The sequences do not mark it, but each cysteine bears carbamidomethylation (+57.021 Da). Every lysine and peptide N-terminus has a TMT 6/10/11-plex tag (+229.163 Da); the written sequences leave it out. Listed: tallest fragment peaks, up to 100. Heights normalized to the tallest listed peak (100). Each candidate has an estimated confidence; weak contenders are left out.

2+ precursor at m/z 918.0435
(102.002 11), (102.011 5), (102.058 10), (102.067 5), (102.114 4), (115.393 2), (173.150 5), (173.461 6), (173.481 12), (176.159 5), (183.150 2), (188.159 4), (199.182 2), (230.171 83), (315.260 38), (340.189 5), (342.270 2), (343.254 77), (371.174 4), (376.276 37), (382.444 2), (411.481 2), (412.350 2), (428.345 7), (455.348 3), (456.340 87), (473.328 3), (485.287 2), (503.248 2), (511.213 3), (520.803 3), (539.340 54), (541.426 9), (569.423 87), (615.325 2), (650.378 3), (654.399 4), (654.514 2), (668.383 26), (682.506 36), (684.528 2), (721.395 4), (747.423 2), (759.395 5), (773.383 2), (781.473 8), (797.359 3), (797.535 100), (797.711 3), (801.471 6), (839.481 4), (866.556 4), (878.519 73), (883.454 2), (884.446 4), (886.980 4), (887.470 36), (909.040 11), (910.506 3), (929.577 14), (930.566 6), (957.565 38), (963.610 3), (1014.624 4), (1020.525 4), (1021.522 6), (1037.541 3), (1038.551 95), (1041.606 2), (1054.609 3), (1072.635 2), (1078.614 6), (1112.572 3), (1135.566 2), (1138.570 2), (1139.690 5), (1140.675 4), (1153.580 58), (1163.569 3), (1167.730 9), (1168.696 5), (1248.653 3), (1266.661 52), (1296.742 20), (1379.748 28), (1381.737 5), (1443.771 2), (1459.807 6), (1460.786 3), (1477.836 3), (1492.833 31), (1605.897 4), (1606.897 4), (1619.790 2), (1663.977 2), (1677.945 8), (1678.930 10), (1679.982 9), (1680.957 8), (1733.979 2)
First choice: ILLLDCPLEYK
Estimated confidence: 99%
Could also be: none
Theoretical neutral mass: 1834.0680 Da
Error: +2.4 ppm
Share of listed intensity explained: 78%
Protein's organism: Chlamydomonas reinhardtii
Order not fixed by the main ion series: none
Labelled peaks:
mz,ion
376.276,y1+
539.340,y2+
668.383,y3+
781.473,y4+
878.519,y5+
1038.551,y6+
1153.580,y7+
1266.661,y8+
1379.748,y9+
1492.833,y10+
343.254,b1+
456.340,b2+
569.423,b3+
682.506,b4+
797.535,b5+
957.565,b6+
1054.609,b7+
1296.742,b9+
1459.807,b10+
650.378,y3-H2O+
1021.522,y6-NH3+
1135.566,y7-H2O+
1248.653,y8-H2O+
315.260,a1+
428.345,a2+
541.426,a3+
654.514,a4+
929.577,a6+
909.040,p-H2O++
340.189,PLE internal
371.174,CPL internal
503.248,PLEY internal
230.171,intact tag

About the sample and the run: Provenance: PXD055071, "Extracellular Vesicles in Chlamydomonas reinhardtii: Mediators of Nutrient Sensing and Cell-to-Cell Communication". The sample was taken from Chlamydomonas reinhardtii. Sample details: material: extracellular vesicles from culture medium. Enzyme used for proteolysis: trypsin. Fragmentation: HCD; instrument: Orbitrap Fusion.